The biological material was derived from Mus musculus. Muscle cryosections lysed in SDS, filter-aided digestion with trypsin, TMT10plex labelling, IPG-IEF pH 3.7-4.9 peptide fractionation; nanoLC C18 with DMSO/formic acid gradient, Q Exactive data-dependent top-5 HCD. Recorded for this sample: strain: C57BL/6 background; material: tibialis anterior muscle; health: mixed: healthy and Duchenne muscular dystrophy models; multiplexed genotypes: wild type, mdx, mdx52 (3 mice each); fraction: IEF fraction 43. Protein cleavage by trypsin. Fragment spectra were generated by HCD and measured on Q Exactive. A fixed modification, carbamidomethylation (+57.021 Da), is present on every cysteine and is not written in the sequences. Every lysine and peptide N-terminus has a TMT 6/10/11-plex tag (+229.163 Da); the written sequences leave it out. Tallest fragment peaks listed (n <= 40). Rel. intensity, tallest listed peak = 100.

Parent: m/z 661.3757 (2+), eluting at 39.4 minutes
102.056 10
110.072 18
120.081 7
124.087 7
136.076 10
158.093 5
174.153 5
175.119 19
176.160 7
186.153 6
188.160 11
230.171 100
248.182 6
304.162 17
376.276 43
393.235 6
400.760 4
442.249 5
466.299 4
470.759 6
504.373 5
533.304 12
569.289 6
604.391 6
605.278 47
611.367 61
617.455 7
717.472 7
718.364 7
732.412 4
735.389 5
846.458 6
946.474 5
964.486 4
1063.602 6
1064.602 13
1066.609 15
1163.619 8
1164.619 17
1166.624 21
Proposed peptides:
#1 EDMIDIK (prob. 80%)
Peak annotations: Imm-E (102.056) | tag ion (230.171) | y(1) (376.276) | y(3) (604.391) | b(3) (605.278) | y(4) (717.472) | b(4) (718.364) | b(6) (946.474)